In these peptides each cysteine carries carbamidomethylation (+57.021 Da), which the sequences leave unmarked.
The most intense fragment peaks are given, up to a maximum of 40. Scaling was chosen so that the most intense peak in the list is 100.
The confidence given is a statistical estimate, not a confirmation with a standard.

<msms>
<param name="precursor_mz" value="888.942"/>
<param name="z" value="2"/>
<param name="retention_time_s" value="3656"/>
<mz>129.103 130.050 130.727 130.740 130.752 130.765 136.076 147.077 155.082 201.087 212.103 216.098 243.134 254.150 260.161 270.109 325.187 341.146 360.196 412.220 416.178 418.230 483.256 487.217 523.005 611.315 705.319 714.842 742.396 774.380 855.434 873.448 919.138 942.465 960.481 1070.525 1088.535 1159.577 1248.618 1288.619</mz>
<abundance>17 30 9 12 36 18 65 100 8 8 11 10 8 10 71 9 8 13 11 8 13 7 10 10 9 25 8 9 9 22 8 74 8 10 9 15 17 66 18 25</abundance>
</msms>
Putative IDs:
1) GPVASAQYVSQAEASALQ 99%
Modified residues: none; Share of listed intensity explained: 75%; Protein match: Leukocyte receptor cluster member 8 (LENG8, Q96PV6); Protein positions: 65-82
Identified fragments: 147.077 = y1, 873.448 = b9, 260.161 = y2, 1159.577 = b12, 136.076 = Imm-Y, 130.050 = y1-NH3, 1288.619 = b13, 611.315 = b7, 774.380 = b8, 1088.535 = b11, 1070.525 = b11-H2O, 416.178 = int SQAE, 254.150 = b3, 216.098 = int SQ, 942.465 = b10-H2O, 483.256 = b6, 960.481 = b10, 155.082 = b2, 412.220 = b5, 855.434 = b9-H2O, 243.134 = y2-NH3, 325.187 = b4, 201.087 = int AE, 418.230 = y4

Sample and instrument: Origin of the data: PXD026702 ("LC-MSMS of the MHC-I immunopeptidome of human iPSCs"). Source species: Homo sapiens. Sample conditions: strain: Fibro-iPSC; material: cells; treatment: untreated; extract: MHC class I immunoprecipitation (W6/32). The analysis was done without digesting the sample with a protease. Instrument used: Q Exactive HF.